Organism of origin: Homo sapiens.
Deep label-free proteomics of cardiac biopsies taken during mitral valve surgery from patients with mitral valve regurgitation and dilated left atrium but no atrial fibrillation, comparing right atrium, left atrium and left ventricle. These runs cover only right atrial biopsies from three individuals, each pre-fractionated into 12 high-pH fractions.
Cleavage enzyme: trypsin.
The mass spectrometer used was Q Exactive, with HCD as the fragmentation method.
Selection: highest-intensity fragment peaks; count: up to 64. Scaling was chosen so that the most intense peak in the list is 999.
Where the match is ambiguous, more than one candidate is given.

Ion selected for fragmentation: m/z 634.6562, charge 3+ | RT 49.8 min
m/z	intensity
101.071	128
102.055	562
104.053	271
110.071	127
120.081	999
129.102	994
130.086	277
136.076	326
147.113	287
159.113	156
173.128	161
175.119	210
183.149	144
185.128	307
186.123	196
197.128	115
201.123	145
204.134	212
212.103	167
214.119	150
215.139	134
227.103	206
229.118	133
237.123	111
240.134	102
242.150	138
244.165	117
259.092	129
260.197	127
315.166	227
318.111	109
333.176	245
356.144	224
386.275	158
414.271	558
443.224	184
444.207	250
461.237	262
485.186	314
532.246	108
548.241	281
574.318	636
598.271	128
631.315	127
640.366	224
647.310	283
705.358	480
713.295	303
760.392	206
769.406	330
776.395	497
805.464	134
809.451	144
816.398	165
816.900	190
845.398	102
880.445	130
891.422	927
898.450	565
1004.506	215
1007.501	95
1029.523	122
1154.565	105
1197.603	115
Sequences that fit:
1. KVSVPEEELDAMLQEGK, probability 0.99
PTMs: none
Chemical formula: C81H136N20O30S
Precursor mass error: +0.8 ppm
Share of listed intensity explained: 67%
Backbone bonds with an ion: 12 of 16
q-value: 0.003
From protein: Myosin regulatory light chain 2, atrial isoform (MYL7, Q01449)
Residues: 66-82
Measured neutral mass: 1900.947 Da
Order not shown by the fragments: K1-V4, P5-E6
Labelled peaks: 101.071 -> imm(Q); 102.055 -> imm(E); 104.053 -> imm(M); 129.102 -> y1-H2O; 130.086 -> y1-NH3; 147.113 -> y1; 186.123 -> y2-H2O; 197.128 -> int. VP; 201.123 -> int. LD-CO; 204.134 -> y2; 227.103 -> int. PE; 229.118 -> int. LD; 242.150 -> int. LQ; 259.092 -> int. EE; 315.166 -> y3-H2O; 318.111 -> int. DAM; 333.176 -> y3; 356.144 -> int. PEE; 386.275 -> a4; 414.271 -> b4; 443.224 -> y4-H2O; 444.207 -> y4-NH3; 461.237 -> y4; 485.186 -> int. PEEE; 574.318 -> y5; 598.271 -> int. PEEEL; 640.366 -> b6; 705.358 -> y6; 713.295 -> int. PEEELD; 769.406 -> b7; 776.395 -> y7; 880.445 -> b8-H2O; 891.422 -> y8; 898.450 -> b8; 1004.506 -> y9; 1197.603 -> b11